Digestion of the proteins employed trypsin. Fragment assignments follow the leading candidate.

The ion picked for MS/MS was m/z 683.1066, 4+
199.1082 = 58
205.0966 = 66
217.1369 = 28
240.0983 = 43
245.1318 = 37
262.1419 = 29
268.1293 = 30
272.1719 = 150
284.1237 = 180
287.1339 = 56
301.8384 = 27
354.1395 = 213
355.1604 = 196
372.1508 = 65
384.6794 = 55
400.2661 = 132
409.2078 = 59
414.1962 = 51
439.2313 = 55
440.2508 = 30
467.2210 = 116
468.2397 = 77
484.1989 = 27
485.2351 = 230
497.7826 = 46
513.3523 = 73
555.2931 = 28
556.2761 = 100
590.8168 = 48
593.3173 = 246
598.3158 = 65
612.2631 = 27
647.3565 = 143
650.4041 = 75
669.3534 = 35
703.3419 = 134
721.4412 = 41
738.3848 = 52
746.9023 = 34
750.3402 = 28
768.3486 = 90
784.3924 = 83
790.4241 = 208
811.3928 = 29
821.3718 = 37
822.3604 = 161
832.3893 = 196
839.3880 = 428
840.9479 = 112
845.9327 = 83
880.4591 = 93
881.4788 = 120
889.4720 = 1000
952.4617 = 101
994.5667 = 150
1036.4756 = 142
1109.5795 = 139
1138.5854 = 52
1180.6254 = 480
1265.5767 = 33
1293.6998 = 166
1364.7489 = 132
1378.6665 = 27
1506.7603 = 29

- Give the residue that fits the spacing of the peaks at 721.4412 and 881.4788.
  Between the peaks lies a gap of 160.0376, matching cysteine (C) with carbamidomethylation, for which the residue mass is 160.0306.

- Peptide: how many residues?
  Residue count: 25.

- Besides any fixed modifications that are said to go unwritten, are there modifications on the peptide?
  Yes. Modification(s): carbamidomethylation on C19.

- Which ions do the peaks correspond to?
  272.1719 -> y2+, 400.2661 -> y3+, 513.3523 -> y4+, 650.4041 -> y5+, 721.4412 -> y6+, 881.4788 -> y7+, 994.5667 -> y8+, 497.7826 -> y8++, 1109.5795 -> y9+, 555.2931 -> y9++, 1180.6254 -> y10+, 590.8168 -> y10++, 1293.6998 -> y11+, 647.3565 -> y11++, 1364.7489 -> y12+, 746.9023 -> y13++, 790.4241 -> y14++, 840.9479 -> y15++, 889.4720 -> y16++, 593.3173 -> y16+++, 372.1508 -> b3+, 485.2351 -> b4+, 768.3486 -> b7+, 839.3880 -> b8+, 952.4617 -> b9+, 738.3848 -> y13-NH3++, 880.4591 -> y16-H2O++, 240.0983 -> b2-H2O+, 354.1395 -> b3-H2O+, 467.2210 -> b4-H2O+, 750.3402 -> b7-H2O+, 821.3718 -> b8-H2O+, 822.3604 -> b8-NH3+, 811.3928 -> a8+, 199.1082 -> internal PT, 284.1237 -> internal PAD, 287.1339 -> internal SQA, 355.1604 -> internal PADA, 414.1962 -> internal PTSQ, 598.3158 -> internal PTSQAI

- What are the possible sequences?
  * EQNLPADAIPTSQAIADLC[Carbamidomethyl]AHLKPR: 0.99

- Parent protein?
  CwfJ domain-containing protein (SMACR_05975, A0A8S8ZQS8), residues 167 to 191.

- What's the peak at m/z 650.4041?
  m/z 650.4041 corresponds to y5+, i.e. the last 5 residues (HLKPR), charge 1+.

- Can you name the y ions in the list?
  y2, y3, y4, y5, y6, y7, y8, y9, y10, y11, y12, y13, y14, y15 and y16.

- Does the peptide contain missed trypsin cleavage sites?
  None present.